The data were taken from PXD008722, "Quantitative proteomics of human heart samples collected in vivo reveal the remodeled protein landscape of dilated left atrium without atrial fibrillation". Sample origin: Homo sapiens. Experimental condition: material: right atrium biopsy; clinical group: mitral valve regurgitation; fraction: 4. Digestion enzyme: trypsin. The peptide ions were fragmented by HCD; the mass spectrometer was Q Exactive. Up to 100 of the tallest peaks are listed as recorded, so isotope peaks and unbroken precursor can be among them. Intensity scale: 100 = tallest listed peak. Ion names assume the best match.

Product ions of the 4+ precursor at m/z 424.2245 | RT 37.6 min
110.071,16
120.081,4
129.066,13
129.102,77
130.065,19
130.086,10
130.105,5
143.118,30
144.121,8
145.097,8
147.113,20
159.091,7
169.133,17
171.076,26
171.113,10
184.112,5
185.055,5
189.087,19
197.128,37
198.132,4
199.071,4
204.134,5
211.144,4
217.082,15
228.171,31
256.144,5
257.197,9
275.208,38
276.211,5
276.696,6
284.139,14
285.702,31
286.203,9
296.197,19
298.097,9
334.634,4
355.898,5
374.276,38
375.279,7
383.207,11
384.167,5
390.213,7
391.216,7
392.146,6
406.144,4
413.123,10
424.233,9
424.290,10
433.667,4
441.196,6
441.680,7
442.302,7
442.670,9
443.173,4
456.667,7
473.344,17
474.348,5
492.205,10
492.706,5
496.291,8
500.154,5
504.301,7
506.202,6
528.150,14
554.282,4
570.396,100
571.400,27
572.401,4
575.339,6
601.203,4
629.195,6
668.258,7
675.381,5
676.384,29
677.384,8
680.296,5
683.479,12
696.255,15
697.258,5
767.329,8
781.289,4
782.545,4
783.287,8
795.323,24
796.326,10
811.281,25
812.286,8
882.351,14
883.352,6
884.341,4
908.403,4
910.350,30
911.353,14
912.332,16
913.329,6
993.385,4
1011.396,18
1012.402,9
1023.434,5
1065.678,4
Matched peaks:
* 110.071 = immonium H
* 129.102 = y(1)-18
* 130.086 = y(1)-17
* 130.105 = y(1)-18+i
* 147.113 = y(1)
* 159.091 = immonium W
* 189.087 = a(2)
* 199.071 = b(2)-18
* 217.082 = b(2)
* 257.197 = y(2)-18
* 275.208 = y(2)
* 276.211 = y(2)+i
* 285.702 = y(5)^2
* 286.203 = y(5)^2+i
* 296.197 = int PVV
* 355.898 = y(9)^3
* 374.276 = y(3)
* 375.279 = y(3)+i
* 383.207 = int PWV
* 413.123 = int DC[Carbamidomethyl]H
* 424.290 = int PVVK
* 456.667 = b(7)^2
* 473.344 = y(4)
* 474.348 = y(4)+i
* 496.291 = int PWVL
* 506.202 = b(8)^2
* 528.150 = int DDC[Carbamidomethyl]H
* 570.396 = y(5)
* 571.400 = y(5)+i
* 572.401 = y(5)+2i
* 601.203 = a(5)
* 629.195 = b(5)
* 683.479 = y(6)
* 782.545 = y(7)
* 912.332 = b(7)
* 913.329 = b(7)+i
* 993.385 = b(8)-18
* 1011.396 = b(8)
* 1012.402 = b(8)+i
* 1065.678 = y(9)
First choice: TDDC[Carbamidomethyl]HPWVLPVVKK
ID confidence: almost certain
Elemental formula: C77H120N20O21S
Calculated monoisotopic mass: 1692.8658 Da
Mass error: +1.8 ppm
Share of listed intensity explained: 51%
Bonds covered: 9 of 13
Protein's organism: Homo sapiens
Observed mass: 1692.869 Da